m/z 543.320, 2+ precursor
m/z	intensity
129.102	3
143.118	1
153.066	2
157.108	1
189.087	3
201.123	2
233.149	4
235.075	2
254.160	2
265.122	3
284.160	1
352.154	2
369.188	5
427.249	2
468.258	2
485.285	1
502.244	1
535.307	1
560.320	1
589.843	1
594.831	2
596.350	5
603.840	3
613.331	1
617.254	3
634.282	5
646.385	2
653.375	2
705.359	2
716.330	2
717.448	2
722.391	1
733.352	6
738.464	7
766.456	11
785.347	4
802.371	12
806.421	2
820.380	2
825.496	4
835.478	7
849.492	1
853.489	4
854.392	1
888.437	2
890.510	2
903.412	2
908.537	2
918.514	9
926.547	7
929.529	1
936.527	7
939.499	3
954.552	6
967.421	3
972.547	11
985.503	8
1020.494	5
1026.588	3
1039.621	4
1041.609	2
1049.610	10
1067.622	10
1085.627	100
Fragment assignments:
* 233.149 = y2
* 254.160 = b2
* 369.188 = b3
* 427.249 = b8²⁺
* 468.258 = b4
* 596.350 = b5
* 653.375 = b6
* 717.448 = y7
* 738.464 = a7
* 766.456 = b7
* 825.496 = a8
* 835.478 = b8-H2O
* 853.489 = b8
* 929.529 = y9
* 936.527 = b9-H2O
* 1085.627 = precursor
Call: RPDVKGLSTL
Probability: 99%
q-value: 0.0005
Protein match: S1 RNA-binding domain-containing protein 1 (SRBD1, Q8N5C6)
Taxon: Homo sapiens
Precursor neutral mass: 1084.625 Da

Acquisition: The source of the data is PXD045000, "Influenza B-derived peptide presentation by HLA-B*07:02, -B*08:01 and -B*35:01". This one is from Homo sapiens. Sample preparation did not include digestion with a protease. The instrument was Q Exactive.